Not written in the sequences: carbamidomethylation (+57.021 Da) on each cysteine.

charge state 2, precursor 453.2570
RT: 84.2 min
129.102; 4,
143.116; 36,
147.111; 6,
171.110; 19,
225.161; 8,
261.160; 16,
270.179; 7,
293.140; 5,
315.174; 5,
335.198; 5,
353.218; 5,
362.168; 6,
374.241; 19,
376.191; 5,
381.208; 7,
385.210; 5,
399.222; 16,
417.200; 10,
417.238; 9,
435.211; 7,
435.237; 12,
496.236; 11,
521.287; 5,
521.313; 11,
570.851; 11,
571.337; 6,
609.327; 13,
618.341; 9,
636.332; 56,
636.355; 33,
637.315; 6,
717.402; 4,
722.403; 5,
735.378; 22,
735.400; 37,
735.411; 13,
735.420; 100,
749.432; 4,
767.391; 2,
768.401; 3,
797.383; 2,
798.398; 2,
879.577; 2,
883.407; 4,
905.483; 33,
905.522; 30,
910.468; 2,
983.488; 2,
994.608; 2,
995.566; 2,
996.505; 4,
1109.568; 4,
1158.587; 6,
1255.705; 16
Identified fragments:
129.102  y1-18
143.116  a2
147.111  y1
171.110  b2
261.160  y2
270.179  b3
362.168  internal VDF
374.241  y3
385.210  b4
521.313  y4
636.332  y5
717.402  y6-18
735.400  y6
Ranked matches: {"GLVDFINK": "confident"}
Calculated mass: 904.5018 Da | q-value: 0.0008 | From protein: Aspartyl aminopeptidase (D915_003196, A0A4E0RJ08) | Protein's organism: Fasciola hepatica | Neutral mass: 904.499 Da | Residues the ladder does not order: G1-L2

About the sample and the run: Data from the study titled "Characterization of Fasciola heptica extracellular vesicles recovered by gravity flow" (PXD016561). The sample under study is from Fasciola hepatica. Extracellular vesicles from 5 h adult worm excretory-secretory culture, concentrated by gravity flow dialysis (1000 kDa) and 0.2 µm filtered; in-solution trypsin digestion, C18 stage tip, nanoLC-ESI-MS/MS on Orbitrap Fusion, Mascot/Scaffold search. Proteolytic enzyme: trypsin.